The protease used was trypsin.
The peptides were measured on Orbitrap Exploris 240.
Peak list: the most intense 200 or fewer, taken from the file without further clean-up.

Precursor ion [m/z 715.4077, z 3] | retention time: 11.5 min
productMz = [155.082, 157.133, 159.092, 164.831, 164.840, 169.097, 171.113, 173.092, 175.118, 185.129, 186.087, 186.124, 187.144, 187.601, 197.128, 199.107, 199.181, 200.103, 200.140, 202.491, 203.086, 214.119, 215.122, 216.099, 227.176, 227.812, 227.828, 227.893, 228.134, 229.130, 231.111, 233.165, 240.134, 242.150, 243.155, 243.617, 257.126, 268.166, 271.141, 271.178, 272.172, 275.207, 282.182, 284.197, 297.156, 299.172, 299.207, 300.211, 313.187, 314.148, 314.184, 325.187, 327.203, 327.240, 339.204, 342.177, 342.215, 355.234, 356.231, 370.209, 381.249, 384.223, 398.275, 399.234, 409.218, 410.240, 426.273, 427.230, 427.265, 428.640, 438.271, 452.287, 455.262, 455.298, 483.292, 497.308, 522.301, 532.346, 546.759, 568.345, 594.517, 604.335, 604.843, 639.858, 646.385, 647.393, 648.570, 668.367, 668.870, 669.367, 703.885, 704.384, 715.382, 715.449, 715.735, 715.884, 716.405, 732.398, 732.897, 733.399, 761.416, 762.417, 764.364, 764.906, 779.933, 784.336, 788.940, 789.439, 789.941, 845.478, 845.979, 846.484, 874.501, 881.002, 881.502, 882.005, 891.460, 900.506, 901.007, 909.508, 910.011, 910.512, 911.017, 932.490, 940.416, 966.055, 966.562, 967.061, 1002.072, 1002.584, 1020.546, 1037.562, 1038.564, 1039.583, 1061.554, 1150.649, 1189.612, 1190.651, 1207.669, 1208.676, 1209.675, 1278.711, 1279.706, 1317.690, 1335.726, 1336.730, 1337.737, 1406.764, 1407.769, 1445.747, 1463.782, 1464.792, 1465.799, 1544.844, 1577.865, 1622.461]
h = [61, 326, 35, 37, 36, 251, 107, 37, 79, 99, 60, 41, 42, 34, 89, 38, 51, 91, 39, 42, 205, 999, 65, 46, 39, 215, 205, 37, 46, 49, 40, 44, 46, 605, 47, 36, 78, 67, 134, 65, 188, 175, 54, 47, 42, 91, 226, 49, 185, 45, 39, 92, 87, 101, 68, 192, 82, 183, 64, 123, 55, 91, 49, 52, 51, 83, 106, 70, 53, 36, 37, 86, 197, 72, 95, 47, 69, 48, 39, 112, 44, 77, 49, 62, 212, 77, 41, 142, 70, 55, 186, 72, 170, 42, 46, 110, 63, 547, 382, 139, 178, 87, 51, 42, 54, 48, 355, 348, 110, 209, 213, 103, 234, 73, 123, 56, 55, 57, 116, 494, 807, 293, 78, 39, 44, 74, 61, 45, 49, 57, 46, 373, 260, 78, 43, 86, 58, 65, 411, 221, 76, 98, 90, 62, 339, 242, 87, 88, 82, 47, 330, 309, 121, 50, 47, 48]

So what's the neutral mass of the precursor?
2143.201 Da, where the mass equals 3 times (m/z − 1.00728).

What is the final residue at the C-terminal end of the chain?
Lysine, symbol K.

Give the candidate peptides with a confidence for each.
AAAIGALLGAGAGLYLDNKEKK
Certainty: 0.99
Could also be: none

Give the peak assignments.
157.133 AI-CO internal, 171.113 IG internal, 185.129 AI internal, 186.087 GAG internal, 186.124 a3, 199.181 LL-CO internal, 200.103 AGA internal, 214.119 b3, 215.122 b3 13C, 227.176 LL internal, 242.150 AIG internal, 243.155 AIG internal 13C, 257.126 GAGA internal, 275.207 y2, 284.197 LLG internal, 299.172 LGAG internal, 299.207 a4, 300.211 a4 13C, 313.187 AAIG internal, 327.203 b4, 355.234 IGAL internal, 356.231 a5, 384.223 b5, 427.265 a6, 455.262 b6, 532.346 y4, 568.345 b7, 604.335 y10^2, 639.858 y11^2, 646.385 y5, 647.393 y5 13C, 668.367 y12^2, 668.870 y12^2 13C, 669.367 y12^2 13C2, 703.885 y13^2, 704.384 y13^2 13C, 732.398 y14^2, 732.897 y14^2 13C, 733.399 y14^2 13C2, 761.416 y6, 762.417 y6 13C, 779.933 y15-H2O^2, 788.940 y15^2, 789.439 y15^2 13C, 789.941 y15^2 13C2, 845.478 y16^2, 845.979 y16^2 13C, 846.484 y16^2 13C2, 874.501 y7, 881.002 y17^2, 881.502 y17^2 13C, 882.005 y17^2 13C2, 900.506 y18-H2O^2, 901.007 y18-H2O^2 13C, 909.508 y18^2, 910.011 y18^2 13C, 910.512 y18^2 13C2, 911.017 y18^2 13C3, 966.055 y19^2, 966.562 y19^2 13C, 967.061 y19^2 13C2, 1020.546 y8-NH3, 1037.562 y8, 1038.564 y8 13C, 1150.649 y9, 1190.651 y10-NH3, 1207.669 y10, 1208.676 y10 13C, 1209.675 y10 13C2, 1278.711 y11, 1279.706 y11 13C, 1335.726 y12, 1336.730 y12 13C, 1337.737 y12 13C2, 1406.764 y13, 1407.769 y13 13C, 1463.782 y14, 1464.792 y14 13C, 1465.799 y14 13C2

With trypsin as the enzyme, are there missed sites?
Cleavage did not occur after K19 and K21; the total is 2.

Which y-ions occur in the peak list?
y2, y4, y5, y6, y7, y8, y9, y10, y11, y12, y13, y14, y15, y16, y17, y18 and y19.